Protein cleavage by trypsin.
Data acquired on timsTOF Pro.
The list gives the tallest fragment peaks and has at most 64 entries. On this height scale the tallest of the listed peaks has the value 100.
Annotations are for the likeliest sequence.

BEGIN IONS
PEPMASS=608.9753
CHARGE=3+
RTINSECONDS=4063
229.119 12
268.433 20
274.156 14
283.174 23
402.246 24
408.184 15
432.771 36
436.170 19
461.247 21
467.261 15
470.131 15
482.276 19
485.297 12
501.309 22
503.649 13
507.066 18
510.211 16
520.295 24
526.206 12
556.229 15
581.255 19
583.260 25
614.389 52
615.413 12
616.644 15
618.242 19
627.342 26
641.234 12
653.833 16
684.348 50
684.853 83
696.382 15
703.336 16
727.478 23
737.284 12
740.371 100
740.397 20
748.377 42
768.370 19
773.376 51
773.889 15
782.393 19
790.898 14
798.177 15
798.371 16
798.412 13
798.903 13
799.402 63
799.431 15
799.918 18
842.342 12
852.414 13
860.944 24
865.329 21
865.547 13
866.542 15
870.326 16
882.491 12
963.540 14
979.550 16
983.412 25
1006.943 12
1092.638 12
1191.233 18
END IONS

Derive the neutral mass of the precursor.
Take the m/z, subtract 1.00728, multiply what remains by 3, and you get 1823.904 Da.

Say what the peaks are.
- 402.246: y3
- 501.309: y4
- 614.389: y5
- 727.478: y6
- 432.771: y7 2+
- 979.550: y8
- 1092.638: y9
- 684.348: y11 2+
- 748.377: y12 2+
- 798.903: y13 2+
- 229.119: b2
- 556.229: b5-NH3
- 703.336: b12-H2O 2+
- 526.206: C[+57.0215]LDH internal
- 684.853: y11 2+ isotope

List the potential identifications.
DLTQDC[+57.0215]LDHLLVNLR
Posterior probability: 0.99

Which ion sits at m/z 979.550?
For m/z 979.550, the assignment is y8: the last 8 residues (DHLLVNLR), charge 1+.